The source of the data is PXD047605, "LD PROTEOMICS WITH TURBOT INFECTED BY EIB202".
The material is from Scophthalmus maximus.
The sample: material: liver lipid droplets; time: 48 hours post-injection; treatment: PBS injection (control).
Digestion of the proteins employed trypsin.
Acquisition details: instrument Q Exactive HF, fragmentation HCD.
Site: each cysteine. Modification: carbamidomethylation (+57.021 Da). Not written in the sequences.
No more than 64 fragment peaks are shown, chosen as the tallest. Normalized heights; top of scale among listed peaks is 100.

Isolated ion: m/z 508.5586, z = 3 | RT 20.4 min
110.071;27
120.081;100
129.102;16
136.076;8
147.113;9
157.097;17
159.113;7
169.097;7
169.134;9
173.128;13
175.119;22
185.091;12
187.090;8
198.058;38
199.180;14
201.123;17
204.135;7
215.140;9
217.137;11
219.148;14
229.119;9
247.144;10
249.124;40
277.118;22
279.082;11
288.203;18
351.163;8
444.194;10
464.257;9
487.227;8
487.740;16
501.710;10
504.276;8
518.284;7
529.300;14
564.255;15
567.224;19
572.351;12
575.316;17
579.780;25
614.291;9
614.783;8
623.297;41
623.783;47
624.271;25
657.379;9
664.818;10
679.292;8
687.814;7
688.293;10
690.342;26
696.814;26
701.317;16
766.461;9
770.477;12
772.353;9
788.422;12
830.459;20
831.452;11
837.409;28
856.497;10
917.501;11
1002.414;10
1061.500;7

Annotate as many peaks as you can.
| m/z | ion |
|---|---|
| 175.119 | y1 |
| 288.203 | y2 |
| 504.276 | y4 |
| 575.316 | y5 |
| 690.342 | y6 |
| 837.409 | y7 |
| 487.740 | y8++ |
| 1061.500 | y9 |
| 579.780 | y10++ |
| 623.297 | y11++ |
| 696.814 | y12++ |
| 279.082 | b2 |
| 614.291 | y11-H2O++ |
| 614.783 | y11-NH3++ |
| 664.818 | y12-CH4SO++ |
| 687.814 | y12-H2O++ |
| 487.227 | precursor-CH4SO+++ |
| 110.071 | immonium H |
| 120.081 | immonium F |

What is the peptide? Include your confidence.
MM[Oxidation]SPSHFDASELR
Estimated probability: 0.95
Competing matches: M[Oxidation]MSPSHFDASELR (0.05)

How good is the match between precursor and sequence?
The expected m/z is 508.5588, making the error -0.3 ppm.

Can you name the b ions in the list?
b2.